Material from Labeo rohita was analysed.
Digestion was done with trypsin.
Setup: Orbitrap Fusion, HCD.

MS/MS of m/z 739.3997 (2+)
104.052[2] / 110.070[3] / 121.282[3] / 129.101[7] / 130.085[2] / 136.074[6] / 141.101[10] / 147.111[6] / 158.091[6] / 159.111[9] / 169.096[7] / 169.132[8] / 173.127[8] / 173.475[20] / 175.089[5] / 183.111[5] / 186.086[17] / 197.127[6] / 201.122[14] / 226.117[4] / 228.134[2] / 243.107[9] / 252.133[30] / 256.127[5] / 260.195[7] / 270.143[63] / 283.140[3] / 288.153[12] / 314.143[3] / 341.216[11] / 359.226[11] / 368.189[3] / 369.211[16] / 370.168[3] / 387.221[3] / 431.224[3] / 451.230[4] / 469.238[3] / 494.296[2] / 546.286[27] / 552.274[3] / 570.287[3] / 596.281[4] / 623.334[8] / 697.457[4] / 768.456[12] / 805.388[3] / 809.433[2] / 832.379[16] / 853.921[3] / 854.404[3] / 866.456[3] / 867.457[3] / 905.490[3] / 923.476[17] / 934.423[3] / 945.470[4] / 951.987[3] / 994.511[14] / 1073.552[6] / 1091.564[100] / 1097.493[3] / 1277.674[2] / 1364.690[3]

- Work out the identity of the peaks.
  1091.564 y11, 270.143 b3-H2O, 546.286 y11^2, 186.086 int AGG, 923.476 y9, 369.211 b4-H2O, 994.511 y10, 201.122 b2, 288.153 b3, 359.226 a4, 141.101 int PA-CO, 623.334 y5, 173.127 a2, 169.132 int VP-CO, 169.096 int PA, 260.195 y2, 129.101 y1-H2O, 147.111 y1, 1073.552 y11-H2O, 197.127 int VP, 183.111 b2-H2O, 226.117 int PAG, 387.221 b4, 866.456 y8, 370.168 int PAGGS, 469.238 int PAGGSV, 283.140 int PAGG, 1364.690 y14, 809.433 y7, 130.085 y1-NH3, 1277.674 y13

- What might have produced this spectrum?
  ISSVPAGGSVTFDLK
Match probability: 0.99

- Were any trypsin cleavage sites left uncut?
  It has none.

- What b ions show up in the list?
  b2, b3 and b4.

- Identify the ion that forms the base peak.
  For m/z 1091.564, the assignment is y11: the last 11 residues (PAGGSVTFDLK), charge 1+.